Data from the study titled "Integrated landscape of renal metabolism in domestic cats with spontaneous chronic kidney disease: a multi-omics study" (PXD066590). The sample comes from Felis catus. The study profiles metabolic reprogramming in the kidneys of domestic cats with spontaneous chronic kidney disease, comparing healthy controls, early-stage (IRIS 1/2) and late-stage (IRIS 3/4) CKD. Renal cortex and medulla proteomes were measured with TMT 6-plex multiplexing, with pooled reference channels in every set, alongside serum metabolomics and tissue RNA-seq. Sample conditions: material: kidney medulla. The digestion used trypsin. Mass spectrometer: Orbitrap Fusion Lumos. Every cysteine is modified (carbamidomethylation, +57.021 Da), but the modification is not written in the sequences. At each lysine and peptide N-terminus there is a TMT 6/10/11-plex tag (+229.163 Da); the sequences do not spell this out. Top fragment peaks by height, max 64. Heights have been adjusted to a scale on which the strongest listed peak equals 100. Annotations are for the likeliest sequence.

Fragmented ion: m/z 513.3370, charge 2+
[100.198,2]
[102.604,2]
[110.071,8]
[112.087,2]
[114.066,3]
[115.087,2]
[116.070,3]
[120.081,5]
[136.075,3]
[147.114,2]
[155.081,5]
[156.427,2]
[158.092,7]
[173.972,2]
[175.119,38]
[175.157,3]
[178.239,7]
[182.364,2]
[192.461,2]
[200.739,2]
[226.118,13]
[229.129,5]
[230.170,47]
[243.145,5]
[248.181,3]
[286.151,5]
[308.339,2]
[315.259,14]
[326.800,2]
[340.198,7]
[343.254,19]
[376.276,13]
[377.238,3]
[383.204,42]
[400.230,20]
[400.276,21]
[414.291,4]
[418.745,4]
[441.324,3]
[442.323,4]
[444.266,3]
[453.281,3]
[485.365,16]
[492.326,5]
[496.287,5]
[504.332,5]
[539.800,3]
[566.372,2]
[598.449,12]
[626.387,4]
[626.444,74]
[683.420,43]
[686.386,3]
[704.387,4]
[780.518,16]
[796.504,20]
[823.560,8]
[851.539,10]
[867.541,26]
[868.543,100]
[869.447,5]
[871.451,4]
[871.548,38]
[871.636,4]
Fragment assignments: y(1) at 175.119 | y(4) at 400.230 | y(7) at 683.420 | b(1) at 343.254 | b(2) at 400.276 | b(4) at 626.444 | b(6) at 780.518 | y(1)-NH3 at 158.092 | y(2)-NH3 at 229.129 | y(3)-NH3 at 286.151 | y(4)-NH3 at 383.204 | y(5)-NH3 at 496.287 | a(1) at 315.259 | a(3) at 485.365 | a(4) at 598.449 | precursor-H2O²⁺ at 504.332 | int(PG) at 155.081 | int(PGA) at 226.118 | imm. R-NH3 at 112.087 | whole tag at 230.170
Peptide call: LGLLPGAR
Assignment confidence: 0.90
Intensity explained: 55%
Measured neutral mass: 1024.659 Da
Stretches of unproven order: P5-G6